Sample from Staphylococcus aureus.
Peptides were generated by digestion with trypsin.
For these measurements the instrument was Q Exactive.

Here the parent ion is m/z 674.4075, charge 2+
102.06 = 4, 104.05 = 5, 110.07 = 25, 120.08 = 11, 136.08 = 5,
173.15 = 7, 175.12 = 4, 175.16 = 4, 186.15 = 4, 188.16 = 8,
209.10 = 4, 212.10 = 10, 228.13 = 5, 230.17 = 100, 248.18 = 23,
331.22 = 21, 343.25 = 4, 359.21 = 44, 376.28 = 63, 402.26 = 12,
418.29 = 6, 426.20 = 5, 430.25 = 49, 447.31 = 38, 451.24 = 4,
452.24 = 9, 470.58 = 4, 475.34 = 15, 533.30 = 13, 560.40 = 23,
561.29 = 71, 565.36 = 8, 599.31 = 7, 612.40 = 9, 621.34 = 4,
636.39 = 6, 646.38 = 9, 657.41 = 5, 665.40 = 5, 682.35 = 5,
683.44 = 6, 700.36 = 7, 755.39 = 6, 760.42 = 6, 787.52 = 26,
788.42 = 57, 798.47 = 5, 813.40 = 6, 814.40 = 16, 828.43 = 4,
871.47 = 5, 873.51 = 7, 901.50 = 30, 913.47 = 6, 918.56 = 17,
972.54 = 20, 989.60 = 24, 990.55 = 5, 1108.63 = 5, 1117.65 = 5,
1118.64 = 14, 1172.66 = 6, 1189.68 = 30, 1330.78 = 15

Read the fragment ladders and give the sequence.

The precursor at m/z 674.4075 with charge 2+ has a neutral mass of 1346.800 Da.

y ions, from the C-terminus, starting at water plus a proton (19.018):
y1 376.28: +357.26 = K(+229.16)
y2 447.31: +71.03 = A
y3 560.40: +113.09 = L/I
y5 787.52: +227.12 = maybe A + R, or L/I + N, or Q + V; order not shown
y6 918.56: +131.04 = M
y7 989.60: +71.04 = A
MH+ - last y ion: 358.21 = E with the terminal +229.16

Start at 1.007 (a proton) and follow the b series from the N-terminus:
b1 359.21: +358.20 = E with the terminal +229.16
b2 430.25: +71.04 = A
b3 561.29: +131.04 = M
b5 788.42: +227.13 = maybe A + R, or L/I + N, or Q + V; order not shown
b6 901.50: +113.08 = L/I
b7 972.54: +71.04 = A
Gap from the last b ion to MH+ - H2O: 357.26 = K(+229.16)

Result: (+229.16)-EAM[227.13 Da]LAK(+229.16), incomplete where a mass is shown. I and L are not distinguished.

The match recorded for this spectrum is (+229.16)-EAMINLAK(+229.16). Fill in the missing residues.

The gap of 227.13 is IN, calculated 227.127.
Calculated mass 1346.800 Da; observed 1346.800 Da.

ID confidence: high, 99%
Interpreted peaks: immonium E = 102.06; immonium M = 104.05; internal-IN = 228.13; cleaved tag = 230.17; a1 = 331.22; b1 = 359.21; y1 = 376.28; a2 = 402.26; b2 = 430.25; y2 = 447.31; a3 = 533.30; y3 = 560.40; b3 = 561.29; y4-17 = 657.41; precursor-18^2 = 665.40; a5 = 760.42; y5 = 787.52; b5 = 788.42; a6 = 873.51; b6 = 901.50; y6 = 918.56; b7 = 972.54; y7 = 989.60